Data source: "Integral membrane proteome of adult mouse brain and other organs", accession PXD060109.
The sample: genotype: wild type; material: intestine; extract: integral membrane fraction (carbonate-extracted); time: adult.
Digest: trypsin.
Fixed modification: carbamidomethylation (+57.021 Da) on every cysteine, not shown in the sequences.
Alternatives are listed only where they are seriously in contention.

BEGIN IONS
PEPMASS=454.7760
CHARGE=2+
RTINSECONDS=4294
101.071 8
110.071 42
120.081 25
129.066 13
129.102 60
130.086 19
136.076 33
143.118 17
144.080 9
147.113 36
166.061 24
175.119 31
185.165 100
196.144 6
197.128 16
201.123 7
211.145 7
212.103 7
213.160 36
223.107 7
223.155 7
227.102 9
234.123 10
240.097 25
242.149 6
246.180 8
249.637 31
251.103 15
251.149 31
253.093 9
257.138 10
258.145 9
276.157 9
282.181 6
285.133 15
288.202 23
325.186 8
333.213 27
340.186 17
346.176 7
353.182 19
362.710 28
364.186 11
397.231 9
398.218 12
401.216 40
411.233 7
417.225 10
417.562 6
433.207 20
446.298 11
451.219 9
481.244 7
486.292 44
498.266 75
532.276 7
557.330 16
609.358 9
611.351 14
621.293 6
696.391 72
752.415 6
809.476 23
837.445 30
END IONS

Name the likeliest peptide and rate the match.
VLSYISVK (0.99)

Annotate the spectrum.
y1-H2O+	129.102
y1-NH3+	130.086
Y immonium	136.076
y1+	147.113
a2+	185.165
b2+	213.160
y2+	246.180
b3-H2O+	282.181
y3+	333.213
y6-NH3++	340.186
int(LSY-H2O)	346.176
int(LSY)	364.186
y4+	446.298
int(SYIS)	451.219
y5+	609.358
y6+	696.391
y7+	809.476
Apparently also in the isolation window: IHFKPELPPER/3 at m/z 454.92, with y1+ 175.119, b2+ 251.149, b3+ 398.218, y3+ 401.216, y4+ 498.266, y5+ 611.351, y7+ 837.445